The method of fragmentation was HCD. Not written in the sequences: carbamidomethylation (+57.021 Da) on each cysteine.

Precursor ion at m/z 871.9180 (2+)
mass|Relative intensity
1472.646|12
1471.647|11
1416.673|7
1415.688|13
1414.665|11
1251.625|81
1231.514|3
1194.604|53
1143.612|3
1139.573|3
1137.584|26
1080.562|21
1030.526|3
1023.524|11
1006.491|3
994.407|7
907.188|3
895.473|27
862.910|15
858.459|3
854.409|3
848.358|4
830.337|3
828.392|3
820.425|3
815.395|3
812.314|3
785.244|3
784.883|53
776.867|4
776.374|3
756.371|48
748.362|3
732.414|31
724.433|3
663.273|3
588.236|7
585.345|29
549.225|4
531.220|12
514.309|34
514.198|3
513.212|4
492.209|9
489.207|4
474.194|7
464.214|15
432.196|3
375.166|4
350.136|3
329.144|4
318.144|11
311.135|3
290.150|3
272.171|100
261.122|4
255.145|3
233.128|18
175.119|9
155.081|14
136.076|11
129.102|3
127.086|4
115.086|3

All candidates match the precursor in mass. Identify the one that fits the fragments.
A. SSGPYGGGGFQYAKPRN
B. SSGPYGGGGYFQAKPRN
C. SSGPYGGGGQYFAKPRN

The peptide is SSGPYGGGGQYFAKPRN (C). Matched b and y fragment ions: 15 for A, 15 for B and 18 for C.

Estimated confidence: 99%
Matched peaks: 127.086 [int. GP-CO], 136.076 [immonium Y], 155.081 [int. GP], 233.128 [int. PY-CO], 261.122 [int. PY], 311.135 [b4-H2O], 318.144 [int. GPY], 329.144 [b4], 375.166 [int. GPYG], 464.214 [a5], 474.194 [b5-H2O], 489.207 [int. PYGGGG], 492.209 [b5], 514.309 [y4], 531.220 [b6-H2O], 549.225 [b6], 585.345 [y5], 588.236 [b7-H2O], 663.273 [b8], 732.414 [y6], 756.371 [y14 2+], 776.374 [y15-NH3 2+], 784.883 [y15 2+], 828.392 [y16 2+], 830.337 [b10-H2O], 848.358 [b10], 862.910 [precursor-H2O 2+], 895.473 [y7], 994.407 [b11-NH3], 1006.491 [y8-NH3], 1023.524 [y8], 1080.562 [y9], 1137.584 [y10], 1194.604 [y11], 1251.625 [y12], 1414.665 [y13]